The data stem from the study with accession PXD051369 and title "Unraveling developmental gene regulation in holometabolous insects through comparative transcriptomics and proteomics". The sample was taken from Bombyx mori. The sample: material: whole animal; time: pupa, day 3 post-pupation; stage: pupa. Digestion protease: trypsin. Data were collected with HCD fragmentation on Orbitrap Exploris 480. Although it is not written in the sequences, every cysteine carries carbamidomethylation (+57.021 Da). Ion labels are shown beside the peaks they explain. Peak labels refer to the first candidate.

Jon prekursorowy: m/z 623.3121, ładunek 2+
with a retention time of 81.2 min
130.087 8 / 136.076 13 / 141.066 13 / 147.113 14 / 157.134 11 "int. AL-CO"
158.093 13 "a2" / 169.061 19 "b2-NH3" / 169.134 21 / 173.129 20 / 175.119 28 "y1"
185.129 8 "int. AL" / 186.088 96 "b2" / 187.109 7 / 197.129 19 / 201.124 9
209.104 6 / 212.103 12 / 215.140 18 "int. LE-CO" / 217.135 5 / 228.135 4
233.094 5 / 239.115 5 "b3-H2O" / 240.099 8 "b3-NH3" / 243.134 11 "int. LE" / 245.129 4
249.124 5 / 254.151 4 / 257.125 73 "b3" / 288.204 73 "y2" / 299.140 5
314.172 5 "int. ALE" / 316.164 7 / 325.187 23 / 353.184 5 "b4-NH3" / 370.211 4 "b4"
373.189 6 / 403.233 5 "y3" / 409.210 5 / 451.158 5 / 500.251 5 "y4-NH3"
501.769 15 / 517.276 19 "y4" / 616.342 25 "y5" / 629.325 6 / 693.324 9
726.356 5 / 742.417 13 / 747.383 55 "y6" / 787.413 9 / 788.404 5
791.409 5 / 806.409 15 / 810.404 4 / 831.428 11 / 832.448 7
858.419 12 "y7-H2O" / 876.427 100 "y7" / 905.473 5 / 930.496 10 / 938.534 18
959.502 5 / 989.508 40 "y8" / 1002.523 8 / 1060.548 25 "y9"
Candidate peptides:
- ANALEMVNDIR, probability 90%
PTMs: none
Chemical formula: C51H88N16O18S
Intensity explained: 64%
Neutral mass: 1244.610 Da
Stretches of unproven order: A1-N2